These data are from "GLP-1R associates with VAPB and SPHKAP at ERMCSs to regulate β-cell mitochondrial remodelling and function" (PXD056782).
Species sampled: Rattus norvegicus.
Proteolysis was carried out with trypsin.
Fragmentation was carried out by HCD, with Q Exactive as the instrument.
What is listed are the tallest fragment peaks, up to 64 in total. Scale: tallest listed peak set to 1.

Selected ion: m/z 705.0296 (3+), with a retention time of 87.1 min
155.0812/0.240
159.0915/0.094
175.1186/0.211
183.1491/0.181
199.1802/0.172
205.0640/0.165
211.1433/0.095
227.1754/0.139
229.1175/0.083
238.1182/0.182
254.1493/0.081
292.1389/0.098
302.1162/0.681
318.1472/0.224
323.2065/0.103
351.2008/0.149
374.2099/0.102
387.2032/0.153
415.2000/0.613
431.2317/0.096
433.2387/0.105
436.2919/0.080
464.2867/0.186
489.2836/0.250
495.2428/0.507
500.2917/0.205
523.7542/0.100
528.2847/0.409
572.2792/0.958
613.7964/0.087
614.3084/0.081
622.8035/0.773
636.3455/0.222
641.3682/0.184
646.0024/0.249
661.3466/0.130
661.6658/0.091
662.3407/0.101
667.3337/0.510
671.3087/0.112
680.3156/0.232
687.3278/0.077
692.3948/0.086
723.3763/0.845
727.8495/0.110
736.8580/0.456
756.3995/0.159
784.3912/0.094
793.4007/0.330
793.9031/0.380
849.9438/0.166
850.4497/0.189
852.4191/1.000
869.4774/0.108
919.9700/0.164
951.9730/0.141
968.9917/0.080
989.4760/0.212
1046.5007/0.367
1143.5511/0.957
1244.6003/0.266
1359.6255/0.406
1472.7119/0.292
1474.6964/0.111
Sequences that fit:
1. IPGM[+15.9949]LIIDTPGHESFSNLR (99%)
Elemental formula: C93H149N25O29S | Calculated mass: 2112.0674 Da | Mass error: -0.2 ppm | Explained intensity: 87% | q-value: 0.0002 | Measured neutral mass: 2112.067 Da | Residues the ladder does not order: G3-M4, F15-L18
Explained peaks: 175.1186 is y1; 636.3455 is y5; 723.3763 is y6; 852.4191 is y7; 989.4760 is y8; 495.2428 is y8²⁺; 1046.5007 is y9; 523.7542 is y9²⁺; 1143.5511 is y10; 572.2792 is y10²⁺; 1244.6003 is y11; 622.8035 is y11²⁺; 1359.6255 is y12; 680.3156 is y12²⁺; 1472.7119 is y13; 736.8580 is y13²⁺; 793.4007 is y14²⁺; 849.9438 is y15²⁺; 951.9730 is y17²⁺; 667.3337 is y18³⁺; 211.1433 is b2; 415.2000 is b4; 528.2847 is b5; 641.3682 is b6; 869.4774 is b8; 613.7964 is y11-H2O²⁺; 671.3087 is y12-H2O²⁺; 727.8495 is y13-H2O²⁺; 784.3912 is y14-H2O²⁺; 919.9700 is y17-CH4SO²⁺; 351.2008 is b4-CH4SO; 464.2867 is b5-CH4SO; 183.1491 is a2; 387.2032 is a4; 500.2917 is a5; 155.0812 is internal-PG; 199.1802 is internal-LI-CO; 205.0640 is internal-GM[+15.9949]; 227.1754 is internal-LI; 229.1175 is internal-ID; 292.1389 is internal-PGH; 302.1162 is internal-PGM[+15.9949]; 318.1472 is internal-GM[+15.9949]L; 374.2099 is internal-M[+15.9949]LI; 431.2317 is internal-GM[+15.9949]LI; 793.9031 is y14²⁺ iso1; 850.4497 is y15²⁺ iso1